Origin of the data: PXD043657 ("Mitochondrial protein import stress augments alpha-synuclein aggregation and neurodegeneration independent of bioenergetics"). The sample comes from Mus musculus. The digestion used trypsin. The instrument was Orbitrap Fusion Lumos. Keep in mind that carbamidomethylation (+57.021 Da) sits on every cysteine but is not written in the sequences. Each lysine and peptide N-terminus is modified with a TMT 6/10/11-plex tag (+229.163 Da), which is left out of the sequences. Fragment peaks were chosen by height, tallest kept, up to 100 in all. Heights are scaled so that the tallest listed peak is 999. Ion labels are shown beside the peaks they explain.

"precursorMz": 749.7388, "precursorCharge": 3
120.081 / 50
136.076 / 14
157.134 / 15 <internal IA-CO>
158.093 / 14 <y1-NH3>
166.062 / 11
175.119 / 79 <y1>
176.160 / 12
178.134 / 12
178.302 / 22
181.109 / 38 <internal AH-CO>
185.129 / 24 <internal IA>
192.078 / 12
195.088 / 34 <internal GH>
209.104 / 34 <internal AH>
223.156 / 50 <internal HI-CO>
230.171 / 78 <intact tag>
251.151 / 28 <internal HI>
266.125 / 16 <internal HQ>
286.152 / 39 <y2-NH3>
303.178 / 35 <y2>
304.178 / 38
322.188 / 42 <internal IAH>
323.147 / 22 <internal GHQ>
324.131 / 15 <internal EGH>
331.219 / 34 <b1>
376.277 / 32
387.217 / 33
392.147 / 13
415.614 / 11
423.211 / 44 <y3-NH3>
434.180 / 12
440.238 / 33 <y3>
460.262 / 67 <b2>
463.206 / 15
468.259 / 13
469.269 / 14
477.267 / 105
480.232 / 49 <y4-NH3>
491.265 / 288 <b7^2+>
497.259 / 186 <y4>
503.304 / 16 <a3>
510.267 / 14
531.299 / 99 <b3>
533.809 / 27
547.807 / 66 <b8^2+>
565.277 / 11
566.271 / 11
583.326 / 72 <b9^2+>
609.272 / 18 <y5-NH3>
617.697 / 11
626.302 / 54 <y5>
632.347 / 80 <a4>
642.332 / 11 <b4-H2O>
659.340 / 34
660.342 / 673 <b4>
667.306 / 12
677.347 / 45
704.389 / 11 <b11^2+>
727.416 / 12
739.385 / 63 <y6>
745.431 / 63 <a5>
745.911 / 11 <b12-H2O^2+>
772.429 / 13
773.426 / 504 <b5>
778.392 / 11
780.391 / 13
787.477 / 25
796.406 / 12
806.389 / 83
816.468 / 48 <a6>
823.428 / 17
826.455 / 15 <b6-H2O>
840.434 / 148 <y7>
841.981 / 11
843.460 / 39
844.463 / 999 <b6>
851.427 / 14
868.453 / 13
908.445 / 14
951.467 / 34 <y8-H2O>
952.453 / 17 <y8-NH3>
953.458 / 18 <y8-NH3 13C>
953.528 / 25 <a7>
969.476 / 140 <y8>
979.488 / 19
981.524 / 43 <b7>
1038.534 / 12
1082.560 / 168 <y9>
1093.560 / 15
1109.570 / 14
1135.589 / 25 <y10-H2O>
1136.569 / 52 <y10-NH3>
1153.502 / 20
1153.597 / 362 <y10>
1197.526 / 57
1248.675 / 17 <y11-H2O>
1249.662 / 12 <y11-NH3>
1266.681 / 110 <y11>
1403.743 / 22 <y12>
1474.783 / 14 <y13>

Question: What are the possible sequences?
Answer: {"TEAEIAHIALETLEGHQR": 0.99}

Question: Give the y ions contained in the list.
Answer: y1, y2, y3, y4, y5, y6, y7, y8, y9, y10, y11, y12 and y13.